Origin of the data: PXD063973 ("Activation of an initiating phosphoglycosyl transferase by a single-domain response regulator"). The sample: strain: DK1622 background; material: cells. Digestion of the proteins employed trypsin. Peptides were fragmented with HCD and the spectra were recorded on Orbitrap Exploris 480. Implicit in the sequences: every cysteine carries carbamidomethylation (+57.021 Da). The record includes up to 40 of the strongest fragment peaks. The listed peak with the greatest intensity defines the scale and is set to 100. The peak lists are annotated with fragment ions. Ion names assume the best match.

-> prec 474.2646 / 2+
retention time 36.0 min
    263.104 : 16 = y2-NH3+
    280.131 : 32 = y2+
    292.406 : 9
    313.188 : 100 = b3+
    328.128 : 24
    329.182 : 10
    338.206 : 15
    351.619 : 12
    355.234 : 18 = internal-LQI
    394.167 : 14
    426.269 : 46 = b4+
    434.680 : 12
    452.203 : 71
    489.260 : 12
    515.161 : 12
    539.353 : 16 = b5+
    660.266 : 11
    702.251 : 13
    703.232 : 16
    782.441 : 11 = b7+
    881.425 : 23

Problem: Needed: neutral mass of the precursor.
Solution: Computed: 946.515 Da. Method: (m/z − 1.00728) × 2.

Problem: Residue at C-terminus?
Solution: Phenylalanine, F.

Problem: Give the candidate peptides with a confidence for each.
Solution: ALQILENF
Match probability: 0.99

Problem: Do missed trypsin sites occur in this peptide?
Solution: No.

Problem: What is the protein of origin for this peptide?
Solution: Uncharacterized AAA domain-containing protein ycf46 (MXAN_5695, Q1D0J0), residues 120 to 127.

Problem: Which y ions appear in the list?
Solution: y2.